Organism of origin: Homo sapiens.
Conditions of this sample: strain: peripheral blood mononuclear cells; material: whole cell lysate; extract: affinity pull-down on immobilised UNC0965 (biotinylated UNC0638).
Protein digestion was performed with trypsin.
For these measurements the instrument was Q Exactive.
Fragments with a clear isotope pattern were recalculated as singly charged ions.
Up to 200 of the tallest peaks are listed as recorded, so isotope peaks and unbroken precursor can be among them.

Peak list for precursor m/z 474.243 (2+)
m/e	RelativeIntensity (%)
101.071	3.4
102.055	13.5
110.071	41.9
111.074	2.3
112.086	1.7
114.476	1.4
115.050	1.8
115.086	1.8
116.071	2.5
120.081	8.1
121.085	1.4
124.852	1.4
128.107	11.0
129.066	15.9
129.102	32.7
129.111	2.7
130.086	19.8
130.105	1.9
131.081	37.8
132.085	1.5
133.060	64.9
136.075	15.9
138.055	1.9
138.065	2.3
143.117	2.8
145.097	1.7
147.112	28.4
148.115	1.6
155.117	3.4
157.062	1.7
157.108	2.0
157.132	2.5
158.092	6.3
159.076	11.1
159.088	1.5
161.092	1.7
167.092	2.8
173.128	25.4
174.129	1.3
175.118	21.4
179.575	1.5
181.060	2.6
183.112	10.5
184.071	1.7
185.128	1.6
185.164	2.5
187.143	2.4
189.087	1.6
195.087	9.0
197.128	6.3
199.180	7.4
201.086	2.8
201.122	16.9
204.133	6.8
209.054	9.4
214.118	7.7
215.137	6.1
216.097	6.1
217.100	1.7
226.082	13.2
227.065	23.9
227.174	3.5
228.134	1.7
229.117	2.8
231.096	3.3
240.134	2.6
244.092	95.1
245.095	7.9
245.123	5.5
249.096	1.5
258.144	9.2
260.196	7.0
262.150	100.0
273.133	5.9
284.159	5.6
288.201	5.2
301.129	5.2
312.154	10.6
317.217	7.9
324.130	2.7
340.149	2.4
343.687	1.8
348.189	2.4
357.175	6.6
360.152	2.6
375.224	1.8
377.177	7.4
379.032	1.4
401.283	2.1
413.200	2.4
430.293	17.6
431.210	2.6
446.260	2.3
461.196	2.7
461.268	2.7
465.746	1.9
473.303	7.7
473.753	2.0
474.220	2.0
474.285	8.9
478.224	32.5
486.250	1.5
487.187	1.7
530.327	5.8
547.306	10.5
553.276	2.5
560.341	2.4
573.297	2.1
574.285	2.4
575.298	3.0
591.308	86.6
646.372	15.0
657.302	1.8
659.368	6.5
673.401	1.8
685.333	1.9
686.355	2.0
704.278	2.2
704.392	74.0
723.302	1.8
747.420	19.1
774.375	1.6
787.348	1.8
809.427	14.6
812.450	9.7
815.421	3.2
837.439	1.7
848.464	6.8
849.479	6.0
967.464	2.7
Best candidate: DQILTDSR [0.99]
Mods: none
Monoisotopic mass: 946.4720 Da
Explained intensity: 43%
Cleavages seen: 6 of 7
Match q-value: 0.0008
Order not shown by the fragments: D1-Q2
Ions assigned: 262.150: y2, 244.092: b2, 591.308: y5, 704.392: y6, 478.224: y4, 227.065: b2-NH3, 175.118: y1, 226.082: b2-H2O, 245.095: b2 M+1, 199.180: internal IL-CO, 377.177: y3, 357.175: b3, 158.092: y1-NH3, 197.128: internal LT-H2O, 215.137: internal LT, 216.097: a2, 245.123: y2-NH3, 227.174: internal IL, 101.071: imm(Q), 815.421: y7-NH3, 461.196: y4-NH3, 360.152: y3-NH3, 187.143: internal LT-CO, 340.149: b3-NH3, 574.285: y5-NH3, 573.297: y5-H2O, 157.108: y1-H2O, 217.100: a2 M+1, 112.086: imm(R-NH3)